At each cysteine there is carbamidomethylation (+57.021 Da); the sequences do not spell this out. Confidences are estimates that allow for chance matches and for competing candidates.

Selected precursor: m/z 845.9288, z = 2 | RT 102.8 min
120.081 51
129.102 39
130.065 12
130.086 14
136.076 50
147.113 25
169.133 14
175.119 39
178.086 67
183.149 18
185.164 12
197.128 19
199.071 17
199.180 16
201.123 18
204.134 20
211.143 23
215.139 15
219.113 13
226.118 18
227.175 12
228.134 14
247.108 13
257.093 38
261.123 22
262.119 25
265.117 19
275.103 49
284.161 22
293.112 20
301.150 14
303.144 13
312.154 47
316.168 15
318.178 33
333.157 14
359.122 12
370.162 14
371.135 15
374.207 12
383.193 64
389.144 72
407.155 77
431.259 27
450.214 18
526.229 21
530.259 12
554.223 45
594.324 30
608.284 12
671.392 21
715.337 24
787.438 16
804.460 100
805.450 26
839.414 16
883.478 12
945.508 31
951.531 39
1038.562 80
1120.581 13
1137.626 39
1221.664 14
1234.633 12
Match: [+42.0106]-YSNFVSFPLYLNGK 0.90
Modified residues: acetylation on the N-terminus; Formula: C82H115N17O22; Calculated monoisotopic mass: 1689.8403 Da; Bonds covered: 11 of 13; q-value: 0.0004; From protein: Heat shock protein 75 kDa, mitochondrial (Trap1, Q9CQN1); Protein positions: 279-292; Species: Mus musculus; Order taken from the database: Y1-S2, P8-L9
Peaks accounted for:
120.081 51 immonium F
129.102 39 y1-H2O
130.065 12 none
130.086 14 y1-NH3
136.076 50 immonium Y
147.113 25 y1
169.133 14 none
175.119 39 none
178.086 67 a1
183.149 18 PL-CO internal
185.164 12 none
197.128 19 none
199.071 17 none
199.180 16 none
201.123 18 none
204.134 20 y2
211.143 23 PL internal
215.139 15 none
219.113 13 none
226.118 18 none
227.175 12 none
228.134 14 LN internal
247.108 13 none
257.093 38 none
261.123 22 none
262.119 25 NF internal
265.117 19 a2
275.103 49 b2-H2O
284.161 22 none
293.112 20 b2
301.150 14 y3-NH3
303.144 13 none
312.154 47 none
316.168 15 none
318.178 33 y3
333.157 14 none
359.122 12 none
370.162 14 none
371.135 15 none
374.207 12 PLY internal
383.193 64 none
389.144 72 b3-H2O
407.155 77 b3
431.259 27 y4
450.214 18 none
526.229 21 a4
530.259 12 none
554.223 45 b4
594.324 30 y5
608.284 12 none
671.392 21 none
715.337 24 none
787.438 16 y7-NH3
804.460 100 y7
805.450 26 none
839.414 16 none
883.478 12 none
945.508 31 none
951.531 39 y8
1038.562 80 y9
1120.581 13 none
1137.626 39 y10
1221.664 14 none
1234.633 12 none

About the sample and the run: organism=Mus musculus. Experimental condition: strain: C57BL/6; material: jejunum enterocytes. Digestion of the proteins employed trypsin. How were the ions fragmented? By HCD.